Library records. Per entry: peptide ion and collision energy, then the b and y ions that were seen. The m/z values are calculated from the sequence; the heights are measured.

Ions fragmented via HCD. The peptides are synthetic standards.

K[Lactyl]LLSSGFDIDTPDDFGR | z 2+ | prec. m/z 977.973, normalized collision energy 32
175.119 41 y1
232.140 2 y2
314.207 100 b2
427.292 93 b3
494.236 20 y4
514.324 6 b4
517.282 27 b9(2+)
706.315 45 y6
731.359 13 b13(2+)
807.363 75 y7
821.373 2 y15(2+)
922.390 65 y8
1033.556 8 b9
1035.474 25 y9
1150.501 19 y10
1354.591 35 y12
1441.623 9 y13
1528.655 13 y14
1641.739 16 y15

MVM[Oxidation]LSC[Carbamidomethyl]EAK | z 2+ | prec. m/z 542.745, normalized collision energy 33
147.113 100 y1
218.150 61 y2
231.116 88 b2
347.193 13 y3
378.152 54 b3

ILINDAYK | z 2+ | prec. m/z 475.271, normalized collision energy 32
147.113 24 y1
227.175 40 b2
310.176 16 y2
340.259 1 b3
362.187 1 y6(2+)
381.213 14 y3
418.729 1 y7(2+)
496.240 8 y4
569.329 1 b5
610.283 28 y5
723.367 100 y6
836.451 42 y7